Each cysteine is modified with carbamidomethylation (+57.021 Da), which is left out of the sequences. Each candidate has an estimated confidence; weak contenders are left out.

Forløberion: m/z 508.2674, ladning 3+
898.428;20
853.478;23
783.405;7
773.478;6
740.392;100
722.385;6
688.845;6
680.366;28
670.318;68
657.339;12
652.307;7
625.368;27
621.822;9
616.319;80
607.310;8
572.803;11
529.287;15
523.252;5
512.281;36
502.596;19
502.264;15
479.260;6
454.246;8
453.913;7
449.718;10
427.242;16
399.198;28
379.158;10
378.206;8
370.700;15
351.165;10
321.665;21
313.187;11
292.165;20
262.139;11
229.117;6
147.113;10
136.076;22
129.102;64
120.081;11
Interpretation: YKSSGFIDLLHDK
Reliability: near certain, 99%
Modified residues: none | Molecular formula: C70H107N17O21 | Monoisotopic mass: 1521.7827 Da | Precursor mass error: -1.6 ppm | Intensity explained: 92% | Order not shown by the fragments: none
Fragment ions: 120.08 [imm. F] | 129.10 [y1-H2O] | 136.08 [imm. Y] | 147.11 [y1] | 229.12 [internal-ID] | 262.14 [y2] | 292.17 [b2] | 313.19 [y5 2+] | 370.70 [y6 2+] | 379.16 [internal-SSGF] | 399.20 [y3] | 427.24 [y7 2+] | 449.72 [b8 2+] | 453.91 [y12 3+] | 454.25 [y12 3+ isotope] | 479.26 [internal-DLLH] | 502.26 [parent-H2O 3+] | 502.60 [parent-NH3 3+] | 512.28 [y4] | 523.25 [b5] | 529.29 [y9 2+] | 572.80 [y10 2+] | 607.31 [y11-H2O 2+] | 616.32 [y11 2+] | 625.37 [y5] | 652.31 [b6-H2O] | 670.32 [b6] | 680.37 [y12 2+] | 688.85 [b12 2+] | 722.39 [y6-H2O] | 740.39 [y6] | 783.41 [b7] | 853.48 [y7] | 898.43 [b8]

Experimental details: Sample details: run type: standard. Fragmentation | HCD. The sample consists of synthetic peptides.